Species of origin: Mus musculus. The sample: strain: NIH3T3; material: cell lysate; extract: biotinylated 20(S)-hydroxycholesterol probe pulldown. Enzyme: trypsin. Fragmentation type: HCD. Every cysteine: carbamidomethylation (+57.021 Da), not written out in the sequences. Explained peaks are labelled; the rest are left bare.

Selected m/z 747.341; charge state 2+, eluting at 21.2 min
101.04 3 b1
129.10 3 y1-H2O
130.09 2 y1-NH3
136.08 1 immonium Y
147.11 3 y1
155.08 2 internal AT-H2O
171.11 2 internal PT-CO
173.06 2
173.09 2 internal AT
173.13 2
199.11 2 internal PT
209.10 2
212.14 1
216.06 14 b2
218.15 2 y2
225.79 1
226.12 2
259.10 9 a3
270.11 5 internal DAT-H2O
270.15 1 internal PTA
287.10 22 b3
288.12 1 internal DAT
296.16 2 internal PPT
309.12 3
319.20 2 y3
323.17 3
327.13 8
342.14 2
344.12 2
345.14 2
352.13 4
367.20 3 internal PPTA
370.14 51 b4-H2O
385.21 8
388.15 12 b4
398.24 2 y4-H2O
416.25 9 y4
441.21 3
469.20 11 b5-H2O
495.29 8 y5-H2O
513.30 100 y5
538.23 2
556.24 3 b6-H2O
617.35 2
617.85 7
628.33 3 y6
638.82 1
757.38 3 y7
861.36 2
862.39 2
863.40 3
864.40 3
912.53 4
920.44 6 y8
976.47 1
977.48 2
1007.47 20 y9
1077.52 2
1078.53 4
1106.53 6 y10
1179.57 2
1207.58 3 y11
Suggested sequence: [Carbamyl]-GDATVSYEDPPTAK (highly likely, 90%)
Modifications: carbamylation on the N-terminus
Chemical formula: C63H96N16O26
Bonds covered: 13 of 13
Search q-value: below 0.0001
Neutral mass: 1492.667 Da
Order not fixed by the main ion series: none